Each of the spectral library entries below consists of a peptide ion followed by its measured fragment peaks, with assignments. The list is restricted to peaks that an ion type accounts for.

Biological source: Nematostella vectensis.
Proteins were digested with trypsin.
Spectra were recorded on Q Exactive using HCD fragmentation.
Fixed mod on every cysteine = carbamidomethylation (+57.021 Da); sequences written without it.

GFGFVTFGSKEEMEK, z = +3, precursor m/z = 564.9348
    120.0810 / 999 = imm(F)
    129.1023 / 111 = y1-H2O
    130.0865 / 61 = y1-NH3
    147.1130 / 77 = y1
    173.1288 / 44 = internal VT-CO
    177.1023 / 822 = a2
    201.1228 / 45 = internal VT
    205.0971 / 280 = b2
    221.1285 / 58 = internal TF-CO
    249.1234 / 97 = internal TF
    262.1171 / 59 = b3
    304.1647 / 49 = internal GFV
    405.2136 / 45 = internal GFVT
    542.7531 / 73 = y9++
    593.2771 / 131 = y10++
    642.8120 / 100 = y11++
    744.8544 / 133 = y13++
    745.3557 / 136 = y13++ 13C
    937.4262 / 149 = y8
    1084.5009 / 95 = y9
    1185.5436 / 93 = y10
ID confidence: 99%

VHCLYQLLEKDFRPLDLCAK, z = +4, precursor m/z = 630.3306
    209.1398 / 151 = a2
    218.1495 / 147 = y2
    237.1347 / 729 = b2
    242.1499 / 885 = internal QL
    246.1272 / 406 = internal CL-CO
    274.1224 / 208 = internal CL
    298.0955 / 106 = internal HC
    397.1642 / 199 = b3
    491.2640 / 287 = y4
    510.2481 / 181 = b4
    560.3020 / 999 = y9++
    605.5613 / 237 = y19++++
    605.8129 / 489 = y19++++ 13C
    606.0648 / 276 = y19++++ 13C2
    617.8159 / 132 = y10++
    673.3124 / 150 = b5
    681.8634 / 256 = y11++
    746.3835 / 507 = y12++
    761.3928 / 296 = y18+++
    801.3699 / 260 = b6
    802.9246 / 428 = y13++
    816.4205 / 139 = y7
    859.4681 / 262 = y14++
    914.4625 / 146 = b7
    914.9831 / 109 = y15-NH3++
    915.4779 / 164 = y15-NH3++ 13C
    1005.0292 / 208 = y16++
ID confidence: 99%

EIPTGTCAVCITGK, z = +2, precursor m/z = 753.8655
    129.1024 / 134 = y1-H2O
    147.1128 / 57 = y1
    171.1128 / 176 = internal AV
    199.1076 / 194 = internal PT
    204.1340 / 103 = y2
    215.1389 / 433 = a2
    238.1191 / 48 = internal PTG-H2O
    243.1349 / 76 = b2
    256.1288 / 36 = internal PTG
    305.1819 / 175 = y3
    357.1772 / 78 = internal PTGT
    418.2657 / 43 = y4
    578.2971 / 136 = y5
    588.2428 / 39 = internal PTGTCA
    623.7988 / 227 = y12-H2O++
    632.8046 / 999 = y12++
    677.3657 / 67 = y6
    744.8649 / 35 = precursor-H2O++
    748.4080 / 83 = y7
    908.4330 / 120 = y8
    1009.4861 / 57 = y9
    1066.5016 / 212 = y10
    1167.5465 / 110 = y11
    1264.5975 / 156 = y12
ID confidence: 99%

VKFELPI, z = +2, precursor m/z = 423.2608
    70.0658 / 999 = imm(P)
    72.0815 / 316 = imm(V)
    84.0813 / 177 = imm(K-NH3)
    86.0970 / 458 = imm(L/I)
    102.0553 / 18 = imm(E)
    120.0808 / 68 = imm(F)
    211.1438 / 22 = b2-NH3
    228.1703 / 53 = b2
    229.1547 / 939 = y2
    249.1233 / 42 = internal FE-CO
    277.1184 / 131 = internal FE
    342.2395 / 18 = y3
    390.2023 / 75 = internal FEL
    504.2795 / 18 = b4
    518.2963 / 82 = internal KFEL
    617.3655 / 47 = b5
ID confidence: 95%

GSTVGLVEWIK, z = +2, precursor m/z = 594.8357
    84.0449 / 283 = imm(E-H2O)
    84.0813 / 195 = imm(K-NH3)
    86.0970 / 779 = imm(L/I)
    102.0554 / 325 = imm(E)
    129.1026 / 372 = y1-H2O
    130.0863 / 143 = y1-NH3
    145.0609 / 188 = b2
    147.1129 / 300 = y1
    159.0917 / 154 = imm(W)
    228.0979 / 733 = b3-H2O
    260.1967 / 161 = y2
    327.1644 / 202 = b4-H2O
    446.2769 / 205 = y3
    513.8029 / 160 = y9-H2O++
    575.3232 / 207 = y4
    674.3853 / 207 = y5
    787.4695 / 190 = y6
    844.4915 / 999 = y7
    943.5574 / 151 = y8
ID confidence: 99%